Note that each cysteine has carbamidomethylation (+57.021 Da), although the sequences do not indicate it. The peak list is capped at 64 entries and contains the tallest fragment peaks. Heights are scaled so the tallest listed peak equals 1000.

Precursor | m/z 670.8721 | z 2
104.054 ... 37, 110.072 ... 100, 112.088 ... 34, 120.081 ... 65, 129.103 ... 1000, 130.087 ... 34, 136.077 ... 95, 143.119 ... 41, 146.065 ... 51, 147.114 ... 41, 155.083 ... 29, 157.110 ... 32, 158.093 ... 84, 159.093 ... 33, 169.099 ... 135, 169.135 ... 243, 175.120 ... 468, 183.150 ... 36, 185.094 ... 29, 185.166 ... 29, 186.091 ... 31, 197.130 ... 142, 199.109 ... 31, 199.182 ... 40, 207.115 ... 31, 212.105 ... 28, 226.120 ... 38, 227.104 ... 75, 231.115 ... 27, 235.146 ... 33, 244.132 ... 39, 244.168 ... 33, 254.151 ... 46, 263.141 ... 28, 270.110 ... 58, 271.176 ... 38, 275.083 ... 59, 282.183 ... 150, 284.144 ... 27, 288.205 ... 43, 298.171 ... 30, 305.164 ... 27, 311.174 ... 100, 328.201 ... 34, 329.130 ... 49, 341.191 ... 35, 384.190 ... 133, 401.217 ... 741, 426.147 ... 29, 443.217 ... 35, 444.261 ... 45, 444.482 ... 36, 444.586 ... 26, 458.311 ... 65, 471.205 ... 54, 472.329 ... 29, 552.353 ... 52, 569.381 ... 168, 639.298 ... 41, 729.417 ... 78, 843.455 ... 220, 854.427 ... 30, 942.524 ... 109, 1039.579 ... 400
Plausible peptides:
1) [+42.0106]-MKPVNCPALLR (medium)
2) MK[+42.0106]PVNCPALLR (very low)
The fragments leave the site open.
Neutral mass: 1339.730 Da
Identified fragments (first sequence): {"y1": 175.120, "y2": 288.205, "y4": 472.329, "y5": 569.381, "y6": 729.417, "y7": 843.455, "y8": 942.524, "y9": 1039.579, "y1-H2O": 157.110, "y1-NH3": 158.093, "y2-NH3": 271.176, "y5-NH3": 552.353, "b2-H2O": 284.144, "a1": 146.065, "int(PAL)": 282.183, "int(PVN)": 311.174, "int(CPA)": 329.130, "int(PVNC)": 471.205, "int(PVNCPA)": 639.298, "imm. M": 104.054, "imm. R-NH3": 112.088}

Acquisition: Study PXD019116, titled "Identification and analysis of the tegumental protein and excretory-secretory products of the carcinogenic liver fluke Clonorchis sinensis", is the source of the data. The study's record names Rattus norvegicus and Clonorchis sinensis. The sample: time: adult stage. The protease used was trypsin. For these measurements the instrument was LTQ Orbitrap Elite.